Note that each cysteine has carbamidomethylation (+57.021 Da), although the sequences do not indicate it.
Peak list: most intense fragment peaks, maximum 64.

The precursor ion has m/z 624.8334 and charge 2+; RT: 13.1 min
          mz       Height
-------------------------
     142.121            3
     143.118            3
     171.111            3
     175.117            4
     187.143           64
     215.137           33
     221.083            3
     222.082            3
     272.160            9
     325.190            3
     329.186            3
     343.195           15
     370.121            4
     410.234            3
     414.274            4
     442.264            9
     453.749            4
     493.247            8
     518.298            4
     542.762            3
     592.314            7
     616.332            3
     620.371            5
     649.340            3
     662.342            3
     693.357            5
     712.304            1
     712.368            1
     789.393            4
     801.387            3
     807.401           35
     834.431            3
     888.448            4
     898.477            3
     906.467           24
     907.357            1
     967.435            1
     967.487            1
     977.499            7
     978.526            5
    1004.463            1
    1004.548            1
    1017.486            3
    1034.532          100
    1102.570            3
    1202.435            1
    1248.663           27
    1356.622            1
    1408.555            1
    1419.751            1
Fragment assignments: 493.247 -> y4, 592.314 -> y5, 693.357 -> y6, 807.401 -> y7, 906.467 -> y8, 977.499 -> y9, 1034.532 -> y10, 215.137 -> b2, 272.160 -> b3, 343.195 -> b4, 442.264 -> b5, 1102.570 -> b11, 789.393 -> y7-H2O, 888.448 -> y8-H2O, 1017.486 -> y10-NH3, 325.190 -> b4-H2O, 187.143 -> a2, 616.332 -> p-NH3++, 1248.663 -> p, 143.118 -> IG-CO internal, 171.111 -> IG internal
Possible peptides:
#1 TIGAVNTVCSVK: 0.99
PTMs: only the fixed ones
Elemental formula: C52H93N15O18S
Bond coverage: 8 of 11
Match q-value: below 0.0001
Measured neutral mass: 1247.652 Da
Order not fixed by the main ion series: T1-I2, C9-V11

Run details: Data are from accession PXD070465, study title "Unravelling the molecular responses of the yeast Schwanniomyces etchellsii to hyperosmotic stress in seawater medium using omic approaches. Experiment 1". Recorded for this sample: organism: Schwanniomyces etchellsii; strain: CECT 11406; material: yeast cells. For digestion, trypsin was used. Analysis was carried out on TripleTOF 6600+.